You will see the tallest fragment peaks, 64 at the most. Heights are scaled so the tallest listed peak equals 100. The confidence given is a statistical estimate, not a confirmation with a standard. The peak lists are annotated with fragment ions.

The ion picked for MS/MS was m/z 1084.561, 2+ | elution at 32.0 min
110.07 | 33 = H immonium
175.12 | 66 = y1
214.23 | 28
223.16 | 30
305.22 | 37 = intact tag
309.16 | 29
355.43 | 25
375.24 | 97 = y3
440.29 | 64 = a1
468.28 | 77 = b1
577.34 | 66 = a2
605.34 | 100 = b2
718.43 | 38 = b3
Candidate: [TMTpro]-YHLQQNVQFSEDTVR
Estimated confidence: 90%
PTMs: a TMTpro tag on the N-terminus
Chemical formula: C89[13C]7H147N25[15N]2O30
Explained intensity: 84%
Protein: Serine/threonine-protein kinase 32C (Stk32c, Q8QZV4)
Observed mass: 2167.107 Da
Order not shown by the fragments: Q4-D12, T13-V14

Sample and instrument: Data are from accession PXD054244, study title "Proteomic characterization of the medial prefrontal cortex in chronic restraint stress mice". The sample derives from Mus musculus. Conditions of this sample: material: medial prefrontal cortex. Proteins were proteolysed with trypsin. The data come from Orbitrap Fusion Lumos.